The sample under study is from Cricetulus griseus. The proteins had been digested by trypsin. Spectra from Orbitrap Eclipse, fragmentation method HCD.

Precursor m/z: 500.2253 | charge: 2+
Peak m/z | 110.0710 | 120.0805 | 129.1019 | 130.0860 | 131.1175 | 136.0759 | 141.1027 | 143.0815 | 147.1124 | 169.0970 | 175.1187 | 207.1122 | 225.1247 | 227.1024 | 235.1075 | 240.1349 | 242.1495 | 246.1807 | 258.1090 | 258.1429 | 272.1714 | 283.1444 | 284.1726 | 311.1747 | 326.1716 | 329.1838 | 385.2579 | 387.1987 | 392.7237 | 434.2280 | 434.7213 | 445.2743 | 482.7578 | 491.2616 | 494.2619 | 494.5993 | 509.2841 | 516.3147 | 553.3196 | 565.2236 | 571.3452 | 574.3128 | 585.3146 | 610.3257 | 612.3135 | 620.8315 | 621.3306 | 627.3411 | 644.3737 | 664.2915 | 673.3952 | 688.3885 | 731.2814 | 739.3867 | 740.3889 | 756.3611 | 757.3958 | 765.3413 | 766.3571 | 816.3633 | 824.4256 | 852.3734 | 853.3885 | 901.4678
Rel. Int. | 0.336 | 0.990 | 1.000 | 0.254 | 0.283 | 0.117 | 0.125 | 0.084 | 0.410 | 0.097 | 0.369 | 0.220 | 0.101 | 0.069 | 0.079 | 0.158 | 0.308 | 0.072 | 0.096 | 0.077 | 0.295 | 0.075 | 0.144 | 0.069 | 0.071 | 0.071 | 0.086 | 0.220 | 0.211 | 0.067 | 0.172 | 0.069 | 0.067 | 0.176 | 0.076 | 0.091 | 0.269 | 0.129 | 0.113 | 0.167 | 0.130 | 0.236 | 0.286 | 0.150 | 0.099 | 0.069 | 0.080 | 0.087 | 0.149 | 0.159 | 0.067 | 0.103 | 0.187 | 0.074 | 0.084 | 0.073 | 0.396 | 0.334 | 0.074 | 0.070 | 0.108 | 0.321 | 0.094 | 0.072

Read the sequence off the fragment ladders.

Converting the precursor at m/z 500.2253 (2+) to neutral mass gives 998.436 Da.

y ladder, read from the C-terminal end, beginning with water plus a proton (19.018):
y1 147.1124: +128.0946 = K
y(n) 565.2236: +418.1112 = an unresolved gap
y(n) 664.2915: +99.0679 = V
y(n) 765.3413: +101.0498 = T
y(n) 852.3734: +87.0321 = S
Interval from the last y ion to the full peptide (MH+): 147.07 = F

Sequence with mass gaps: FSTV(418.1112 Da)K.

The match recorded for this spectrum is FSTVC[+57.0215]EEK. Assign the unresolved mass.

418.1112 Da is C[+57.0215]EE, whose residues add up to 418.116.
The peptide's calculated mass is 998.438 Da.

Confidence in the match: confident, 99%
Peaks accounted for: imm F (120.0805); y1-H2O (129.1019); y1-NH3 (130.0860); y1 (147.1124); a2 (207.1122); b2 (235.1075); y2-H2O (258.1429); y4 (565.2236); y5 (664.2915); y6 (765.3413); y7 (852.3734)